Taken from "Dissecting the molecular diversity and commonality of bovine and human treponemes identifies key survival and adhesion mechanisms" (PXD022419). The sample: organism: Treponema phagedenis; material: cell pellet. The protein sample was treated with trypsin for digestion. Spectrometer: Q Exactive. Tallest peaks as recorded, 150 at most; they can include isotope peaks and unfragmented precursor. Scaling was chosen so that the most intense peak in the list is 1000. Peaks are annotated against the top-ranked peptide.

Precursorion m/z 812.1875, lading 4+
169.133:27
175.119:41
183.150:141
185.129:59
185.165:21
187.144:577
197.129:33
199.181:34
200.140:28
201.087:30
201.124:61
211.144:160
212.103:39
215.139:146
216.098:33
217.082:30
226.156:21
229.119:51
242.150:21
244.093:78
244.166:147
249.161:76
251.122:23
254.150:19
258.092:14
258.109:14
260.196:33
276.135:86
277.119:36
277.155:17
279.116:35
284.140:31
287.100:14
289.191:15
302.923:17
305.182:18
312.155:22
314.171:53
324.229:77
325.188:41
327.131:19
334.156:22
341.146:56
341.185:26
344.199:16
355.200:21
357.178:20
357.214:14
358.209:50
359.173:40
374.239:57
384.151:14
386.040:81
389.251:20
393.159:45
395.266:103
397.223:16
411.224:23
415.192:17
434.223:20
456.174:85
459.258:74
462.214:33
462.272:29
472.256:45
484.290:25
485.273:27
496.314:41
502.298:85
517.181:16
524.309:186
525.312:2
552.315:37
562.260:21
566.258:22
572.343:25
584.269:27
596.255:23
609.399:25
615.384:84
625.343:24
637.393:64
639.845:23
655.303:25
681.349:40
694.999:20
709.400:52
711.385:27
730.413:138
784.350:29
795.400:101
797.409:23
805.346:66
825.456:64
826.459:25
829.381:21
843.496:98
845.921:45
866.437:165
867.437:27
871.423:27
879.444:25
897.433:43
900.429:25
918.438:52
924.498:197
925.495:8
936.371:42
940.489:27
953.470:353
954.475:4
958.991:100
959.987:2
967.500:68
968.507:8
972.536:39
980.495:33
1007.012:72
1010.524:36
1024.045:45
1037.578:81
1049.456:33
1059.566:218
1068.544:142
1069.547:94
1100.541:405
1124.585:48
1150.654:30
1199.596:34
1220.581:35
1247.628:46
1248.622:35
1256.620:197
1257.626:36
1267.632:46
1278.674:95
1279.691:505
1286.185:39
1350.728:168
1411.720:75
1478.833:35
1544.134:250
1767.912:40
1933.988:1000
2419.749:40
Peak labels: y17+ = 1933.988, a2+ = 187.144, y11+ = 1279.691, y8+ = 924.498, internal PLLAE = 524.309, y12+ = 1350.728, y2+ = 244.166, b2+ = 215.139, internal PLLA = 395.266, y17-NH3++ = 958.991, internal PNED = 456.174, y9+ = 1037.578, internal PLL = 324.229, y4+ = 459.258, y17++ = 967.500, internal PLLAEI = 637.393, internal PNE = 341.146, internal LAE = 314.171, y6+ = 709.400, y3+ = 358.209, y18++ = 1024.045, b5-H2O+ = 472.256, b4-H2O+ = 325.188, b16+ = 1767.912, y13+ = 1478.833, internal AGFW = 462.214, b2-H2O+ = 197.129, y10+ = 1150.654, internal PNEDK = 584.269, y3-NH3+ = 341.185, y5+ = 572.343, internal PNEDKA = 655.303, internal AEIP = 411.224, internal IAG = 242.150, y6++ = 355.200, y2-H2O+ = 226.156, internal WPL = 397.223, y8+ 13C = 925.495, internal PLLAE 13C = 525.312
ID: TIAGFWPLLAEIPNEDKAELLSQHLTNPK
Estimated probability: 98%
Also possible: none close
PTMs: none | Formula: C149H233N37O44 | Calculated mass: 3244.7132 Da | Precursor error: +2.4 ppm | Share of listed intensity explained: 43% | Neutral mass: 3244.721 Da | Order not shown by the fragments: T1-I2, A3-E11, P13-D16, S22-Q23, P28-K29
Probable second peptide in the scan: AGFQSAQDLLSAGMSELDIQNLK [z=3] - y2+ = 260.196, b3+ = 276.135, y3+ = 374.239, y4+ = 502.298, b6+ = 562.260, y5+ = 615.384, y6+ = 730.413, b8+ = 805.346, y7+ = 843.496, b9+ = 918.438, y8+ = 972.536, y9+ = 1059.566, y11+ = 1247.628